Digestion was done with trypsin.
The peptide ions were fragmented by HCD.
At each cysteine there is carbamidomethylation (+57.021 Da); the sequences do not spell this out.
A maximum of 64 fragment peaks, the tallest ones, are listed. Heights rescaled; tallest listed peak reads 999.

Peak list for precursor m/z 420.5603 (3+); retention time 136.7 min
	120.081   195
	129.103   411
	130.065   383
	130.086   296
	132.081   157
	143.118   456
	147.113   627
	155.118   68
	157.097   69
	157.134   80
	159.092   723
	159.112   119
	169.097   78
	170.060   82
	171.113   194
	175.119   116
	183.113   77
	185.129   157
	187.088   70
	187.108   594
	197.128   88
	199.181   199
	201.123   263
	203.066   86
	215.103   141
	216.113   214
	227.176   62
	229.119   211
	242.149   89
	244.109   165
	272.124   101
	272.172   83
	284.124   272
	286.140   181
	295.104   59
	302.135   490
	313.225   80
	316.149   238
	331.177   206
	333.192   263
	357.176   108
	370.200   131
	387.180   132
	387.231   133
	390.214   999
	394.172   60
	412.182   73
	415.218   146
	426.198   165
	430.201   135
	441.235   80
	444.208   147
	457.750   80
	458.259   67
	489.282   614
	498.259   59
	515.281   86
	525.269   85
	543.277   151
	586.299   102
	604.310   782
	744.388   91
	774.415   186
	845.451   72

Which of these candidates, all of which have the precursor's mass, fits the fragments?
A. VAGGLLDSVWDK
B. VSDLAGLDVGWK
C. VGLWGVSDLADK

Candidate B, VSDLAGLDVGWK. Matched fragment ions of the b and y series: 2 for A, 11 for B and 2 for C.

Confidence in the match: 99%
Explained peaks: 390.214: y3, 604.310: y5, 159.092: imm W, 147.113: y1, 489.282: y4, 187.108: b2, 302.135: b3, 143.118: int. GL-28, 129.103: y1-18, 130.086: y1-17, 284.124: b3-18, 333.192: y2, 201.123: int. DL-28, 316.149: int. SDL, 216.113: int. GW-28, 229.119: int. DL, 171.113: int. GL, 774.415: y7, 286.140: int. GLD, 244.109: int. GW, 185.129: int. LA, 543.277: b6, 415.218: b4, 215.103: int. DV, 159.112: a2, 357.176: int. DLAG, 586.299: y5-18, 272.124: int. DVG, 242.149: int. LAG, 203.066: int. SD, 515.281: a6, 525.269: b6-18, 157.134: int. LA-28, 169.097: b2-18, 845.451: y8, 157.097: int. VG